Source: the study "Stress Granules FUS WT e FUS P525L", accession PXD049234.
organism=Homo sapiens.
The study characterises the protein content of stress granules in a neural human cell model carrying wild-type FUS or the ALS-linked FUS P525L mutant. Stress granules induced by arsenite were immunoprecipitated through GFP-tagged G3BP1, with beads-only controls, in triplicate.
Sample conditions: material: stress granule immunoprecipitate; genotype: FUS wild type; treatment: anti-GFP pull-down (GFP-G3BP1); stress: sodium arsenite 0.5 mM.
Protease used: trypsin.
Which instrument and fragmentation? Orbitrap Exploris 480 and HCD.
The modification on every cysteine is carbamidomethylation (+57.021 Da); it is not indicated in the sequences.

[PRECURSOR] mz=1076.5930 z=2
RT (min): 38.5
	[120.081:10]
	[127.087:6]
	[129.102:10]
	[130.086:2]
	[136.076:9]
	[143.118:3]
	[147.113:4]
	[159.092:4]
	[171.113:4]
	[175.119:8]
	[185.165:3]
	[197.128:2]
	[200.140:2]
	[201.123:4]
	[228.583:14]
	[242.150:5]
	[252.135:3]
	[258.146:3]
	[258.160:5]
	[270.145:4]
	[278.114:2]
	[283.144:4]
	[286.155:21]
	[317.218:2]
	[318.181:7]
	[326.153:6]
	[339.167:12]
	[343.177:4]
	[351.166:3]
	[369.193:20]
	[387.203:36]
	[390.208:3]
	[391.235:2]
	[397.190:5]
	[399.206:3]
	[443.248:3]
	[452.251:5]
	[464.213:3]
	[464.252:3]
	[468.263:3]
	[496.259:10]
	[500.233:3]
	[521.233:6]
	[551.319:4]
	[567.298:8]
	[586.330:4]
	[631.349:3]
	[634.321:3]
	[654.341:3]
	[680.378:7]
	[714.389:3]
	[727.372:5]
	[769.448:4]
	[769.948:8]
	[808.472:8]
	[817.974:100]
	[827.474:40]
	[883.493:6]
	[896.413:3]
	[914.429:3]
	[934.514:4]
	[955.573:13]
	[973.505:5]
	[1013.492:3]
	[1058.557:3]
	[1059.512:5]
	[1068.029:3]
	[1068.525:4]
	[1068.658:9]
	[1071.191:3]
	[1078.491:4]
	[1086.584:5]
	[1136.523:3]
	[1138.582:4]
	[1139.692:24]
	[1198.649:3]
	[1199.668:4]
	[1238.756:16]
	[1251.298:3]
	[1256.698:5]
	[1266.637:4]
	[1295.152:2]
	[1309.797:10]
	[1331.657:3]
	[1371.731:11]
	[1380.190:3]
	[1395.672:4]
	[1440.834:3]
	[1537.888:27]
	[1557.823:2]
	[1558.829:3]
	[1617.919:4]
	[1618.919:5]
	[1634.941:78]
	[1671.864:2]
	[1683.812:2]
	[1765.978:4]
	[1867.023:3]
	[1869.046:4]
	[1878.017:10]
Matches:
- VWTMPPMAVALKPVLQQSR	99%
Mods: none
Calculated mass: 2151.1697 Da
Mass error: +0.8 ppm
Intensity explained: 40%
Bonds covered: 13 of 18
Species: Homo sapiens
Residues whose order the peaks leave open: V1-W2, M4-P5, P13-V14, L15-Q16, Q17-S18
Explained peaks: internal-AV-CO 143.118, imm. W 159.092, internal-AV 171.113, y1 175.119, internal-PV 197.128, internal-LQ 242.150, a2 258.160, b2 286.155, internal-MPP 326.153, b3-H2O 369.193, b3 387.203, y3 390.208, internal-PPMA 397.190, internal-PMAV 399.206, internal-PPMAV 496.259, b4-H2O 500.233, internal-PPMAVA 567.298, y5 631.349, y14²⁺ 769.448, y7 827.474, y16²⁺ 883.493, b8-H2O 896.413, b8 914.429, y8 955.573, b9 1013.492, y9 1068.658, y10 1139.692, y11 1238.756, y12 1309.797, y13 1440.834, y14 1537.888, y16 1765.978, y17 1867.023